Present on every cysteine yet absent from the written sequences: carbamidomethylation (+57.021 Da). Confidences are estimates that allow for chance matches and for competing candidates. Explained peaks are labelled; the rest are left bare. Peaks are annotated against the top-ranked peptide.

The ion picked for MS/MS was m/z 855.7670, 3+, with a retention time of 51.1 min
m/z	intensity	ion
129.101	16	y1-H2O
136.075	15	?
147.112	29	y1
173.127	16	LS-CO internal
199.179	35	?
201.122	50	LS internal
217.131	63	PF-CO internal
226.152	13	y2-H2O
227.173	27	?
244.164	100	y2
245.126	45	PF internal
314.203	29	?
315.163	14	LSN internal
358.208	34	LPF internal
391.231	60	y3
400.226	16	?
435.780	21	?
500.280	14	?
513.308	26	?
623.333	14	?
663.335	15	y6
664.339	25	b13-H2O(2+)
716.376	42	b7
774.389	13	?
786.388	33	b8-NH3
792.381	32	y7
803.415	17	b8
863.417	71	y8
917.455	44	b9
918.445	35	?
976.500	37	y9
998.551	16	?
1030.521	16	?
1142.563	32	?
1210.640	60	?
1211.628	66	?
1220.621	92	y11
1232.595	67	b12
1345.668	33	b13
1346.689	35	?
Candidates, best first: {"FRGNGALSNISDLPFLAENSAFPK": "high, 99%"}
Mods: none; Molecular formula: C116H177N31O35; Theoretical neutral mass: 2564.3023 Da; Error: -9.0 ppm; Intensity explained: 67%; Backbone bonds with an ion: 12 of 23; Source protein: Ligand-dependent corepressor (LCOR, Q96JN0); Residues: 209-232; Species: Homo sapiens; Measured neutral mass: 2564.279 Da

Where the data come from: Source species: Homo sapiens. Protease used: trypsin. Which fragmentation method? HCD.